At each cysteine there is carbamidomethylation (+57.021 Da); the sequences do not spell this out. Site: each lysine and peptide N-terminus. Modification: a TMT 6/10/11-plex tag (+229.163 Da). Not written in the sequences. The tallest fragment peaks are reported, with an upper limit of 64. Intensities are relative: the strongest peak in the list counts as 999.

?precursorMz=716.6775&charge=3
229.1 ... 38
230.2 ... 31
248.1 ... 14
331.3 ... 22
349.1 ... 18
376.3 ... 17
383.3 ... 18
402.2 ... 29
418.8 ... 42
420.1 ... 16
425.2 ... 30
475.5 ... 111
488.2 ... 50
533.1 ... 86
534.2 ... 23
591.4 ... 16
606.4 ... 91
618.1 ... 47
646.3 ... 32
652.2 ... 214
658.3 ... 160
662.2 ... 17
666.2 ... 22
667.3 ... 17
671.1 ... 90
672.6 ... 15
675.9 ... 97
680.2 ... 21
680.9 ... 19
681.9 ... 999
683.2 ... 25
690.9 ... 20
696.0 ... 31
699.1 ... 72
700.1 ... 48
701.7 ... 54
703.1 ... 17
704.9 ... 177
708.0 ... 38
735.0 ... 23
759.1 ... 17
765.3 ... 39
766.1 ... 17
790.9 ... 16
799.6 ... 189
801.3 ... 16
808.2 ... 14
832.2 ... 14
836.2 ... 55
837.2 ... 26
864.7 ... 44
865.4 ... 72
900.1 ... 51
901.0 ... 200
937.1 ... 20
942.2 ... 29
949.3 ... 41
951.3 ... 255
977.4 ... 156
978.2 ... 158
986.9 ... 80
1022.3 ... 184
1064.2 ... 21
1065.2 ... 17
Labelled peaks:
680.2: y(7)
666.2: b(3) +LCY
765.3: b(4) +V
949.3: b(6) +AL
606.4: b(8)(2+) +DF
671.1: b(9)(2+) +E
735.0: b(10)(2+) +Q
799.6: b(11)(2+) +E
951.3: b(14)(2+) +MAT
1022.3: b(16)(2+) +AA
681.9: b(16)(3+)
402.2: y(5)-H2O
977.4: b(15)-H2O(2+)
475.5: b(6)(2+) or a(2)
533.1: b(7)(2+) or y(6)-H2O
766.1: b(4)+i
Peptide candidates:
1. LCYVALDFEQEMATAAS 0.90
Molecular formula: C91[13C]4H147N20[15N]O31S2
Theoretical neutral mass: 2147.0118 Da
Intensity explained: 51%
Bonds covered: 9 of 16
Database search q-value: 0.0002
Precursor neutral mass: 2147.011 Da
Order not shown by the fragments: L1-Y3, A5-L6, D7-F8, M12-T14

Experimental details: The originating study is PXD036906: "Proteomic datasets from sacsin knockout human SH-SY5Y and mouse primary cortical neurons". Taxonomy: Mus musculus. Digestion enzyme: trypsin. Fragmented by CID. Low-resolution MS/MS; allow 0.5 m/z on fragment masses.